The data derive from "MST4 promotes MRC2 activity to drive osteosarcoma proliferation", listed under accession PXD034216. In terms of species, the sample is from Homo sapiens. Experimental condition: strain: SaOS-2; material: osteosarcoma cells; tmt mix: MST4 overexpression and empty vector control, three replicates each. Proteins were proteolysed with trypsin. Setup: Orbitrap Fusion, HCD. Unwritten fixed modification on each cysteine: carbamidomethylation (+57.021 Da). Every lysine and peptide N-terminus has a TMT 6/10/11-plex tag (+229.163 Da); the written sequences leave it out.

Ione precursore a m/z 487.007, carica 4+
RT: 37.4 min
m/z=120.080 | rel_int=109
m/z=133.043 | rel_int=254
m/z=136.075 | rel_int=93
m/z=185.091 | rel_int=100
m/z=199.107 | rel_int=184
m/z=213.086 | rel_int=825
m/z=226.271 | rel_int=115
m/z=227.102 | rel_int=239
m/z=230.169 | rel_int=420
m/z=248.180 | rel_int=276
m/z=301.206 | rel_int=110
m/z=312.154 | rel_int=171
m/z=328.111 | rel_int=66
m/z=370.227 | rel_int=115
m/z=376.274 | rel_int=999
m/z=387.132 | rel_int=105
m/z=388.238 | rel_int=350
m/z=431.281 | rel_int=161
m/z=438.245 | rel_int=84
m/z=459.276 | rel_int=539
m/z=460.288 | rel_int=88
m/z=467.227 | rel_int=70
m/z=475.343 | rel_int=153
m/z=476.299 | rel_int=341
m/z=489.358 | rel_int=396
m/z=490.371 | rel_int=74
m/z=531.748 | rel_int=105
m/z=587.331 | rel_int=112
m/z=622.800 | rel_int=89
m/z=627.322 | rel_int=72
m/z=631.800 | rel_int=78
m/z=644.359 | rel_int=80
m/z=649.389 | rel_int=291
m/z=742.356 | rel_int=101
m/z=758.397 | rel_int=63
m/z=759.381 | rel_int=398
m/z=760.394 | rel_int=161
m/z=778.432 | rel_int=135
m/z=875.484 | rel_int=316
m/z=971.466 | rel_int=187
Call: ASAQGDPDVPECLK
Estimated confidence: 99%
Runners-up: nothing close
Mods: only the fixed ones
Explained intensity: 79%
Backbone bonds with an ion: 12 of 13
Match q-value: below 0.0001
Measured neutral mass: 1943.999 Da
Fragment matches:
| m/z | ion |
|---|---|
| 133.04 | imm. C(cam) |
| 185.09 | DP-28 internal |
| 199.11 | PE-28 internal |
| 213.09 | DP internal |
| 227.10 | PE internal |
| 230.17 | tag ion |
| 301.21 | b1 |
| 312.15 | PDV internal |
| 328.11 | DPD internal |
| 370.23 | b2-18 |
| 376.27 | y1 |
| 387.13 | PEC internal |
| 388.24 | b2 |
| 431.28 | a3 |
| 438.25 | y5^2 |
| 459.28 | b3 |
| 489.36 | y2 |
| 587.33 | b4 |
| 627.32 | b5-17 |
| 644.36 | b5 |
| 649.39 | y3 |
| 742.36 | b6-17 |
| 759.38 | b6 |
| 778.43 | y4 |
| 875.48 | y5 |
| 971.47 | b8 |